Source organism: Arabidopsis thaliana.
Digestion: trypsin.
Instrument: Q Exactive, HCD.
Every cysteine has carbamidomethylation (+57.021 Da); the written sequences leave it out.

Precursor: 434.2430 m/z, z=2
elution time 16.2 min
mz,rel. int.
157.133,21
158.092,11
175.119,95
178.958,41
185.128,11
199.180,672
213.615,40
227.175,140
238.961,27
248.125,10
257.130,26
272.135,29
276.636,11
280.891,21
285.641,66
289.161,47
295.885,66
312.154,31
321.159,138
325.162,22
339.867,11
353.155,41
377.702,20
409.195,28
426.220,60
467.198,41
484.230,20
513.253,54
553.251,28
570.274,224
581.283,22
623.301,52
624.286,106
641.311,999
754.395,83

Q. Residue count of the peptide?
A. Residue count: 8.

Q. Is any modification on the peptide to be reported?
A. None.

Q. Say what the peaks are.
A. 175.119 y1 | 289.161 y2 | 426.220 y3 | 513.253 y4 | 257.130 y4++ | 570.274 y5 | 285.641 y5++ | 641.311 y6 | 321.159 y6++ | 754.395 y7 | 377.702 y7++ | 227.175 b2 | 158.092 y1-NH3 | 272.135 y2-NH3 | 409.195 y3-NH3 | 248.125 y4-H2O++ | 553.251 y5-NH3 | 276.636 y5-H2O++ | 623.301 y6-H2O | 624.286 y6-NH3 | 312.154 y6-H2O++ | 199.180 a2 | 157.133 internal-IA-CO | 185.128 internal-IA | 353.155 internal-AGSH

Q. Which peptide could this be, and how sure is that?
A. LIAGSHNR
Match confidence: high, 99%
Lower-ranked matches: -

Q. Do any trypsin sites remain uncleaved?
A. None were missed.

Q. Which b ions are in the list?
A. b2.

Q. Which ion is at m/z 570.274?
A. The signal at m/z 570.274 corresponds to y5, namely the last 5 residues (GSHNR), charge 1+.

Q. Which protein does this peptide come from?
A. Cellulose synthase A catalytic subunit 5 [UDP-forming] (CESA5, Q8L778), residues 7 to 14; the same sequence is also encoded elsewhere (other genes: 11).